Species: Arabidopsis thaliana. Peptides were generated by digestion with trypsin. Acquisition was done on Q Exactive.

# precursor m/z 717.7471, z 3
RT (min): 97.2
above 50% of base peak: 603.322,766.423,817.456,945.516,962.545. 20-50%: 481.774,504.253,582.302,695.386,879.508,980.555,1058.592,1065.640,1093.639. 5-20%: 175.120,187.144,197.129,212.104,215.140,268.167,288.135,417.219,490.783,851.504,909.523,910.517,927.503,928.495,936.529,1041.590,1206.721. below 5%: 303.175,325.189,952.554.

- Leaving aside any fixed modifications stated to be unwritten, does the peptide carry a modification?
  No.

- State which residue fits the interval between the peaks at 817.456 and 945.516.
  Gap 128.060: glutamine (Q), residue mass 128.059.

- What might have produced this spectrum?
  VRNPDLALTILQTIVSNAGR
ID confidence: firm, 99%

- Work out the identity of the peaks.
  603.322 y6 | 817.456 y8 | 962.545 b9-H2O | 766.423 b7 | 945.516 y9 | 980.555 b9 | 504.253 y5 | 582.302 b5 | 1093.639 b10 | 481.774 b9-H2O²⁺ | 879.508 b8 | 1058.592 y10 | 695.386 b6 | 1065.640 a10 | 928.495 y9-NH3 | 927.503 y9-H2O | 1206.721 b11 | 490.783 b9²⁺ | 417.219 y4 | 197.129 LT-H2O internal | 187.144 LT-CO internal | 175.120 y1 | 215.140 LT internal | 212.104 NP internal | 303.175 y3 | 952.554 a9

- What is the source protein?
  ZFYVE26-like TPR repeats domain-containing protein (C24_LOCUS8816, A0A5S9X165), residues 33 to 52 (other genes whose proteins hold it: 4).

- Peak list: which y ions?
  y1, y3, y4, y5, y6, y8, y9 and y10.

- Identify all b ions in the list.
  b5, b6, b7, b8, b9, b10 and b11.